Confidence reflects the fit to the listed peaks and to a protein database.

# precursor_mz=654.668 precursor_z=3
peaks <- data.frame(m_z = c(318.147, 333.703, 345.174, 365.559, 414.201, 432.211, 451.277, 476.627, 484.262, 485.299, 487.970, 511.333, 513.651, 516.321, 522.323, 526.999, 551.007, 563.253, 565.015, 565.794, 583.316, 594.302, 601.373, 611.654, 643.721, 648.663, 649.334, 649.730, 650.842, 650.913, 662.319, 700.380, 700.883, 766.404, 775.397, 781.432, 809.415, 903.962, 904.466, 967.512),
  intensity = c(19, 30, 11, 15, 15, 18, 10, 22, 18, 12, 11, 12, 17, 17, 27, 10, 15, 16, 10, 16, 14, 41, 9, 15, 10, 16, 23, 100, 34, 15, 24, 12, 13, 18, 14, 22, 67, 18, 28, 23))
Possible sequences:
1. (ac)-SSKSMVLGYWDIRGLAH (99%)
PTMs: acetylation on the N-terminus | Monoisotopic mass: 1960.9829 Da | Bonds covered: 11 of 16 | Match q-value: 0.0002 | Organism: Mus musculus | Observed mass: 1960.982 Da | Order not shown by the fragments: S2-K3, I12-A16
Fragment ions:
y6(2+)	333.703
y7	781.432
y8	967.512
y8(2+)	484.262
y9(2+)	565.794
y10(2+)	594.302
y11(2+)	650.842
y12(2+)	700.380
y14(2+)	809.415
y16(3+)	611.654
b3	345.174
b4	432.211
b5	563.253
b6	662.319
b7	775.397
b16(2+)	903.962
b4-H2O	414.201
precursor-H2O(3+)	648.663
int SMV	318.147
y12(2+) M+1	700.883
b16(2+) M+1	904.466

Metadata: Organism: Mus musculus. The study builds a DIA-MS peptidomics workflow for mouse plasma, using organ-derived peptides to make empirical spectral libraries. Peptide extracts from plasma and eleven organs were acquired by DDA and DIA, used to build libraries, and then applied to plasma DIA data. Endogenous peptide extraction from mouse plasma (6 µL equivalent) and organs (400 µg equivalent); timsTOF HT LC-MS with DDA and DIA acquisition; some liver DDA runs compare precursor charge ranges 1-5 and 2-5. Experimental condition: material: cerebellum; extract: endogenous peptide extract. Digestion enzyme: none used. Acquisition instrument: timsTOF HT.